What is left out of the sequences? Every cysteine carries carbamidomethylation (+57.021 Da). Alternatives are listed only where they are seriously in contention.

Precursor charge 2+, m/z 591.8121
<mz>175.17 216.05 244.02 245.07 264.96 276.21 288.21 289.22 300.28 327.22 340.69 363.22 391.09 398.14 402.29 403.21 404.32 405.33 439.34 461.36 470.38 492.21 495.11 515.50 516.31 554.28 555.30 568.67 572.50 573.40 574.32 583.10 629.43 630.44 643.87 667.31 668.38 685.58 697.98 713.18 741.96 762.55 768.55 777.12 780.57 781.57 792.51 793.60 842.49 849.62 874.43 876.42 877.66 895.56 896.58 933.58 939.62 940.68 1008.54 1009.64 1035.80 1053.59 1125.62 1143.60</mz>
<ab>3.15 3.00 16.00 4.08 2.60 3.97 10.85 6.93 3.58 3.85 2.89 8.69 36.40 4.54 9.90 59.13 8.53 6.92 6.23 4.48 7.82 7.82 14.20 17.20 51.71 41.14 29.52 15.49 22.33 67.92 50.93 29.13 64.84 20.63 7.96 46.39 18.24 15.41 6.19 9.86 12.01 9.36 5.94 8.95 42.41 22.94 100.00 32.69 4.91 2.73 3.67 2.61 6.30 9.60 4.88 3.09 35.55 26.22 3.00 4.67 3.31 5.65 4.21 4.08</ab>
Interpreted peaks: 175.17 y(1) +R; 288.21 y(2) +L; 403.21 y(3) +D; 516.31 y(4) +I; 629.43 y(5) +L; 792.51 y(6) +Y; 939.62 y(7) +F; 470.38 y(7)(2+); 244.02 b(3) +DGA; 391.09 b(4) +F; 554.28 b(5) +Y; 667.31 b(6) +L; 780.57 b(7) +I; 895.56 b(8) +D; 1008.54 b(9) +L; 216.05 a(3); 363.22 a(4); 583.10 parent-H2O(2+); 404.32 y(3) M+1; 630.44 y(5) M+1; 668.38 b(6) M+1; 781.57 b(7) M+1; 793.60 y(6) M+1; 896.58 b(8) M+1; 940.68 y(7) M+1
First choice: DGAFYLIDLR
Assignment confidence: secure, 99%
Alternatives: none found
PTMs: none; Chemical formula: C55H83N13O16; Theoretical neutral mass: 1181.6081 Da; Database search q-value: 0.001

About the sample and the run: The biological material was derived from Populus tremula x Populus alba. Sample details: strain: INRA 717-1B4; material: leaf; extract: chitin bead affinity pull-down, SDS-PAGE gel slice in-gel tryptic digest. Peptides were generated by digestion with trypsin. Instrument of acquisition: LTQ Orbitrap Velos. Fragment tolerance: 0.5 m/z.